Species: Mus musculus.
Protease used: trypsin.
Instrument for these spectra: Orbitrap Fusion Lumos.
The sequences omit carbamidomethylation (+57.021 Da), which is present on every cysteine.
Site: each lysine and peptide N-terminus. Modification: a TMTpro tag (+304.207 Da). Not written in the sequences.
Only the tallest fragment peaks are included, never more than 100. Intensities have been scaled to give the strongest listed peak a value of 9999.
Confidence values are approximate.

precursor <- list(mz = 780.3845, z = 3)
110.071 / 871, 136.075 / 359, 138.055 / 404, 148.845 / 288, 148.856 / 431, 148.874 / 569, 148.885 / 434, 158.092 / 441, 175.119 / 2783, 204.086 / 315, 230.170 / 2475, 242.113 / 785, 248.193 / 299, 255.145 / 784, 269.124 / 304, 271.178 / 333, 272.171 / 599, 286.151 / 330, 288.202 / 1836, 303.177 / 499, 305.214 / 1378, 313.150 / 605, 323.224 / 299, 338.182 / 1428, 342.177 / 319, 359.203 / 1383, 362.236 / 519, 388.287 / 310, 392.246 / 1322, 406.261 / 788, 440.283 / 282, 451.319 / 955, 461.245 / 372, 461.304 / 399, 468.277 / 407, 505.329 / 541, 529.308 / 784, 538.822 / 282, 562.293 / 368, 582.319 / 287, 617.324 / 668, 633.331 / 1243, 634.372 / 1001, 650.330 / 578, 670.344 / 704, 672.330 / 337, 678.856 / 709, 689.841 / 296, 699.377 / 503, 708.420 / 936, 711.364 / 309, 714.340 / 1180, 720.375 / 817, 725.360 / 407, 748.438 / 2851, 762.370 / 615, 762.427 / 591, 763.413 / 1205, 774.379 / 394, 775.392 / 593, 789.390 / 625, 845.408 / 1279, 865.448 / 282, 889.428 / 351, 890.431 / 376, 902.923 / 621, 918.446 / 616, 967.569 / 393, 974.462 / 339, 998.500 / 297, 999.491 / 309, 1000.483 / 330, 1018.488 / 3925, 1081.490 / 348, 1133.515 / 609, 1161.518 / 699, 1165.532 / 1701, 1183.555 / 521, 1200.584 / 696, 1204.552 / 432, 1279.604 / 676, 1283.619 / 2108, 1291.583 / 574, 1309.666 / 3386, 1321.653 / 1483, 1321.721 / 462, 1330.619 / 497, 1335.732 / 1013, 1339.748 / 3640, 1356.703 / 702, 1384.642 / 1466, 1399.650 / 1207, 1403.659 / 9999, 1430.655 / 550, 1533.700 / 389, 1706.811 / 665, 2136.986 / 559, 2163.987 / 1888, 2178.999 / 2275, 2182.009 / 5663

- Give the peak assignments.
  - y1-NH3, 158.092
- y1, 175.119
- y2-NH3, 286.151
- y2, 303.177
- intact tag, 305.214
- b1, 406.261
- y4, 461.245
- y5, 562.293
- y6, 633.331
- b3, 650.330
- b10^2+, 689.841
- b11^2+, 725.360
- y7, 762.370
- parent-H2O^3+, 774.379
- b12^2+, 789.390
- y16^2+, 845.408
- b14^2+, 889.428
- y8, 890.431
- y17^2+, 902.923
- b5-NH3, 918.446
- y10-H2O, 1000.483
- y10, 1018.488
- y11, 1133.515
- y12, 1204.552
- y13, 1291.583
- b9, 1321.653
- y15, 1533.700
- b13, 1706.811

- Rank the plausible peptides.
    TEDRELSADGAQEATGTQR 0.99

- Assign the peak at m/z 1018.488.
  The ion at m/z 1018.488 is y10, corresponding to the last 10 residues (GAQEATGTQR), charge 1+.

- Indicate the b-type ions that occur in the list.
  b1, b3, b9, b10, b11, b12, b13 and b14.

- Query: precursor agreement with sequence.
  m/z calculated: 780.3847. Resulting error: -0.2 ppm.

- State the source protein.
  Ubiquitin carboxyl-terminal hydrolase 8 (Usp8, Q80U87), residues 529 to 547.